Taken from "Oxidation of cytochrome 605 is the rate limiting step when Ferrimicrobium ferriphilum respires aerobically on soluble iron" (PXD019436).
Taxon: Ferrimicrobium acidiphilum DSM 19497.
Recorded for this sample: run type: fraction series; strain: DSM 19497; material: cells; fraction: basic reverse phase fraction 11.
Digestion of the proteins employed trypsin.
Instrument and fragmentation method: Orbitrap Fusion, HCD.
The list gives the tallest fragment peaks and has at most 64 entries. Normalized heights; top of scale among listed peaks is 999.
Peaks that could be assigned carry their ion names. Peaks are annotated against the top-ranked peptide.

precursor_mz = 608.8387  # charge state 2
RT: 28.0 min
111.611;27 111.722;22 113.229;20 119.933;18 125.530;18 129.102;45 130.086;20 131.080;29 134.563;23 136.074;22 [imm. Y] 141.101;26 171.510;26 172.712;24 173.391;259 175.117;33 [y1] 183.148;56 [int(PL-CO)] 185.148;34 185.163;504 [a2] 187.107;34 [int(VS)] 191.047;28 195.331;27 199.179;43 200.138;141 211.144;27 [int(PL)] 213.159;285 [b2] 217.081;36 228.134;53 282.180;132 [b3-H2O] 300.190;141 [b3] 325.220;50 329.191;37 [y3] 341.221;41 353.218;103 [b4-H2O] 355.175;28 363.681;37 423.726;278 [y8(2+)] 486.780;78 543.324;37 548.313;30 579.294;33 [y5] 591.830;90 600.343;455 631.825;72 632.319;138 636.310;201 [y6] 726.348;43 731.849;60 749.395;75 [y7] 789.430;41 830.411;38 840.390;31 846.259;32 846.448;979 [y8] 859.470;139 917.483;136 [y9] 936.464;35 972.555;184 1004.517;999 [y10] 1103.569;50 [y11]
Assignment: LVSAPLGSYGPR, firm, 99%
Chemical formula: C55H89N15O16
Calculated mass: 1215.6612 Da
Backbone bonds with an ion: 9 of 11
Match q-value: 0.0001
Neutral mass: 1215.663 Da